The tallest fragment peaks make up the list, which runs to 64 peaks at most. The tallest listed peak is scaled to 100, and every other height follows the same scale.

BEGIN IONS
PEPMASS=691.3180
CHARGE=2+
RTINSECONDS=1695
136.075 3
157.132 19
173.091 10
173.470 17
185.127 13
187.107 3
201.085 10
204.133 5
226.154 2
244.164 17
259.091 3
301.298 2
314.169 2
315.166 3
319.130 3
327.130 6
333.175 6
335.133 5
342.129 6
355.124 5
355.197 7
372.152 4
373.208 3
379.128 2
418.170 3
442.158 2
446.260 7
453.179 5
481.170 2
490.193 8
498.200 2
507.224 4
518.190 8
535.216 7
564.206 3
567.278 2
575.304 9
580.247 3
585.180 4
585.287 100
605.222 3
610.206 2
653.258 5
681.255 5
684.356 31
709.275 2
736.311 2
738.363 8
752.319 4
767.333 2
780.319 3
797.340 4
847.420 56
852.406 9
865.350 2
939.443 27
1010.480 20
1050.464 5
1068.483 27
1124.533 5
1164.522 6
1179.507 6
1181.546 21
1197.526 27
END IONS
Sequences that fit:
- AEGNYYVPDEPK (almost certain)
Chemical formula: C62H88N14O22; Error: +1.2 ppm; Share of listed intensity explained: 56%; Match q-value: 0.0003; Observed mass: 1380.621 Da; Residues the ladder does not order: A1-E2, P8-D9, P11-K12
Ion assignments:
244.164: y2
373.208: y3
585.287: y5
684.356: y6
847.420: y7
1010.480: y8
1124.533: y9
1181.546: y10
201.085: b2
372.152: b4
535.216: b5
797.340: b7
226.154: y2-H2O
355.197: y3-H2O
567.278: y5-H2O
1164.522: y10-NH3
355.124: b4-NH3
518.190: b5-NH3
681.255: b6-NH3
780.319: b7-NH3
173.091: a2
335.133: int GNY
342.129: int PDE
498.200: int GNYY
136.075: imm Y
Probably mixed in: ALEESNYELEGK, charge 2, m/z 691.33; its peaks: b2 185.127, y2 204.133, b3 314.169, y3 333.175, y4 446.260, y5 575.304, y6 738.363, y7 852.406, y8 939.443, y9 1068.483, y10 1197.526

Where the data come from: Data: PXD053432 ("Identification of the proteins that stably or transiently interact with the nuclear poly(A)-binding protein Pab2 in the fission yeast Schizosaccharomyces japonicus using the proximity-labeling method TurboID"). The sample is from Schizosaccharomyces japonicus. enzyme=trypsin. Mass spectrometer Orbitrap Fusion, fragmentation HCD.